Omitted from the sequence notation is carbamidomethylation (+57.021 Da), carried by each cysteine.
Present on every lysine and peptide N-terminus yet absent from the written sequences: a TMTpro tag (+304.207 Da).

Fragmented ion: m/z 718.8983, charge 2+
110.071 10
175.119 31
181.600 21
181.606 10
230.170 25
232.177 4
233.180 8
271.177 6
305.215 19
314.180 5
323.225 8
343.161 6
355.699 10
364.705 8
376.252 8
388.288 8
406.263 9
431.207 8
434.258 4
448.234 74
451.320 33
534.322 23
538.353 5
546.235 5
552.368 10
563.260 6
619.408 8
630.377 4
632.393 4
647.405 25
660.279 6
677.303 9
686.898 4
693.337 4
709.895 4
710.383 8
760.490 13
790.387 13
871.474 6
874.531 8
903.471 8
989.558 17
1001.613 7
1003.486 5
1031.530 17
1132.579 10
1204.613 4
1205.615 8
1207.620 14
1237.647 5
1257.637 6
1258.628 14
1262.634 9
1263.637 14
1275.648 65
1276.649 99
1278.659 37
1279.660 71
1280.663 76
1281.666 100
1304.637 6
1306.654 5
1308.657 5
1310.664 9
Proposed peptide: TQILNDCLR, probability 0.99
Chemical formula: C54[13C]7H106N16[15N]2O19S; Calculated mass: 1435.7778 Da; Mass error: +3.0 ppm; Matched intensity: 30%; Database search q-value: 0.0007; Protein match: Dedicator of cytokinesis protein 9 (Dock9, Q8BIK4); Location: 74-82; Organism: Mus musculus; Stretches of unproven order: C7-L8
Peak labels:
175.119  y1
271.177  y2-NH3
305.215  cleaved tag
343.161  internal-LND
406.263  b1
431.207  y3-NH3
448.234  y3
534.322  b2
546.235  y4-NH3
563.260  y4
619.408  a3
630.377  b3-NH3
647.405  b3
660.279  y5-NH3
677.303  y5
709.895  precursor-H2O²⁺
710.383  precursor-NH3²⁺
760.490  b4
790.387  y6
874.531  b5
903.471  y7
989.558  b6
1031.530  y8

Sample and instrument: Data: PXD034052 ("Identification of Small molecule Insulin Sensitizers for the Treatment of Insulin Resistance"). Species: Mus musculus. Recorded for this sample: multiplex: pooled TMTpro-16plex channels of mixed experimental conditions. The peptides result from digestion with trypsin. Instrument used: Orbitrap Eclipse. Fragmentation used: HCD.